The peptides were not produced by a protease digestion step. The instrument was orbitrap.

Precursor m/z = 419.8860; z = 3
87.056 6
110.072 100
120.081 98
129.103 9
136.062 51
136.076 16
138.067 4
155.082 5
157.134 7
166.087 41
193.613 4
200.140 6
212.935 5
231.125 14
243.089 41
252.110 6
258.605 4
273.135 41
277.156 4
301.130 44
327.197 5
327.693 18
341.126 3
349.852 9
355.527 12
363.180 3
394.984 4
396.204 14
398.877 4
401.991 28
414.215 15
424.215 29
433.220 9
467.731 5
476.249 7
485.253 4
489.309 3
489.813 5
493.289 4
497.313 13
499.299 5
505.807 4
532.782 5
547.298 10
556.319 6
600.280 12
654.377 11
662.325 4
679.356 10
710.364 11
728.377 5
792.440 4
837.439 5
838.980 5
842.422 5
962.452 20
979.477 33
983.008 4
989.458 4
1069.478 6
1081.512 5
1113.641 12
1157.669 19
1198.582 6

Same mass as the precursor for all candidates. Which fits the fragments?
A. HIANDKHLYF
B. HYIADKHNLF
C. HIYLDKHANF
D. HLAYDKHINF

Answer: B (HYIADKHNLF).

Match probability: 99%
Labelled peaks: [(87.056, "N immonium"), (110.072, "H immonium"), (120.081, "F immonium"), (136.076, "Y immonium"), (166.087, "y_1"), (252.110, "HN internal"), (273.135, "a_2"), (277.156, "YI internal"), (301.130, "b_2"), (396.204, "b_3-H2O"), (414.215, "b_3"), (424.215, "b_7-H2O²⁺"), (433.220, "b_7²⁺"), (485.253, "b_4"), (493.289, "KHNL internal"), (600.280, "b_5"), (710.364, "b_6-H2O"), (728.377, "b_6"), (962.452, "b_8-NH3"), (979.477, "b_8")]